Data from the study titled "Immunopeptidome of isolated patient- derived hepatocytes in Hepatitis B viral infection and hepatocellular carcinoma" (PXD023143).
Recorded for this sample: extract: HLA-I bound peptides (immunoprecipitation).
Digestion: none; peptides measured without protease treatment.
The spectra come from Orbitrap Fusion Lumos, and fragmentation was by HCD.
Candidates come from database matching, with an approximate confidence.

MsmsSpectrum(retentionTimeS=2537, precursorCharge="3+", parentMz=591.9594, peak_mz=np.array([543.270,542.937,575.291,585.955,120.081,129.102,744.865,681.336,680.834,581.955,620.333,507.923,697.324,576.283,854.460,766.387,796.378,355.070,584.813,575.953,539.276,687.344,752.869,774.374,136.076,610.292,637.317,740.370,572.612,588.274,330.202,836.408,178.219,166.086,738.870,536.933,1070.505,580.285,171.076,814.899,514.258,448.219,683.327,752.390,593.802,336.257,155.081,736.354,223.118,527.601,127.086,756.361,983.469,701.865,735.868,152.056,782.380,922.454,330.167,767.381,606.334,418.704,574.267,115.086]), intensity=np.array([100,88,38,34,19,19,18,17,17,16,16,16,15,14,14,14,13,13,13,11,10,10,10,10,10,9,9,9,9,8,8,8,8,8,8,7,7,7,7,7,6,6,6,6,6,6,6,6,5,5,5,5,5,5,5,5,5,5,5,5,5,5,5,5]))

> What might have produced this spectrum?
[Acetyl]-SRQSSVSFRSGGSRSF (confidence 99%)

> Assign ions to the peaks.
166.09,y_1
610.29,y_6
697.32,y_7
593.80,y_11++
637.32,y_12++
680.83,y_13++
744.87,y_14++
588.27,b_5
687.34,b_6
774.37,b_7
539.28,b_9++
683.33,b_13++
836.41,y_8-NH3
418.70,y_8-NH3++
983.47,y_9-NH3
1070.51,y_10-NH3
736.35,y_14-NH3++
756.36,b_7-H2O
752.87,b_14-NH3++
796.38,b_15-NH3++
585.96,prec-H2O+++
120.08,imm F
681.34,y_13++ 13C

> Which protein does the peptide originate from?
Keratin, type II cytoskeletal 5 (KRT5, P13647), residues 2 to 17.

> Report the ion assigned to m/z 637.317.
The peak at m/z 637.317 comes from y_12++, that is, the last 12 residues (SVSFRSGGSRSF), charge 2+.

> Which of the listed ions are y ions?
y1, y6, y7, y11, y12, y13 and y14.